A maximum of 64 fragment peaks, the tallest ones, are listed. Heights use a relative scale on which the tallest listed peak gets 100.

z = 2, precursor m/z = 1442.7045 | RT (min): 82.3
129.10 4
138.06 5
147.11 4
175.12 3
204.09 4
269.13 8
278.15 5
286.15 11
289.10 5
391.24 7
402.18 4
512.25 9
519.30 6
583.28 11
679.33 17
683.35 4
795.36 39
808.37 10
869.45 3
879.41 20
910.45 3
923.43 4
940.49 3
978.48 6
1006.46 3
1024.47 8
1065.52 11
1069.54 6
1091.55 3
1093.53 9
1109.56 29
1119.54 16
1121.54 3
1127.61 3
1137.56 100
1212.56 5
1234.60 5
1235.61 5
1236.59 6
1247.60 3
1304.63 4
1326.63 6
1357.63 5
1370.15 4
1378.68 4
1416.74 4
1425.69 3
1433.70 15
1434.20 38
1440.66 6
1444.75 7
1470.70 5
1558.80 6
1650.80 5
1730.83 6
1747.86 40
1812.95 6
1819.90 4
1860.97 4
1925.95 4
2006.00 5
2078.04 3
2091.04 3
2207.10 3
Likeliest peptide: ERPEAPDQTLPPLNNFSVAEC(+57.02)QLMK
How sure: 99%
Calculated mass: 2883.3895 Da
Precursor mass error: +1.7 ppm
Intensity explained: 83%
Protein: RAC-beta serine/threonine-protein kinase (AKT2, P31751)
Organism: Homo sapiens
Measured neutral mass: 2883.394 Da
Order not shown by the fragments: E1-R2, P3-E4, P6-D7, P12-L13, N15-F16
Labelled peaks:
129.10 4 y1-H2O
138.06 5 unassigned
147.11 4 y1
175.12 3 unassigned
204.09 4 unassigned
269.13 8 b2-NH3
278.15 5 y2
286.15 11 b2
289.10 5 internal C(+57.02)Q
391.24 7 y3
402.18 4 internal C(+57.02)QL
512.25 9 b4
519.30 6 y4
583.28 11 b5
679.33 17 y5
683.35 4 internal PPLNNF
795.36 39 b7
808.37 10 y6
869.45 3 unassigned
879.41 20 y7
910.45 3 b16 2+
923.43 4 b8
940.49 3 unassigned
978.48 6 y8
1006.46 3 b9-H2O
1024.47 8 b9
1065.52 11 y9
1069.54 6 unassigned
1091.55 3 unassigned
1093.53 9 unassigned
1109.56 29 a10
1119.54 16 b10-H2O
1121.54 3 unassigned
1127.61 3 unassigned
1137.56 100 b10
1212.56 5 unassigned
1234.60 5 b11
1235.61 5 b11 iso1
1236.59 6 unassigned
1247.60 3 b22 2+
1304.63 4 unassigned
1326.63 6 y11
1357.63 5 unassigned
1370.15 4 unassigned
1378.68 4 unassigned
1416.74 4 a13
1425.69 3 unassigned
1433.70 15 precursor-H2O 2+
1434.20 38 precursor-NH3 2+
1440.66 6 y12
1444.75 7 b13
1470.70 5 unassigned
1558.80 6 b14
1650.80 5 y14
1730.83 6 y15-NH3
1747.86 40 y15
1812.95 6 unassigned
1819.90 4 b16
1860.97 4 unassigned
1925.95 4 unassigned
2006.00 5 b18
2078.04 3 unassigned
2091.04 3 unassigned
2207.10 3 unassigned

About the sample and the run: The sample was sourced from Homo sapiens. Conditions of this sample: material: bladder tissue; method: LC-MS/MS, Q Exactive HF. Digestion: trypsin. Ion dissociation was performed by HCD.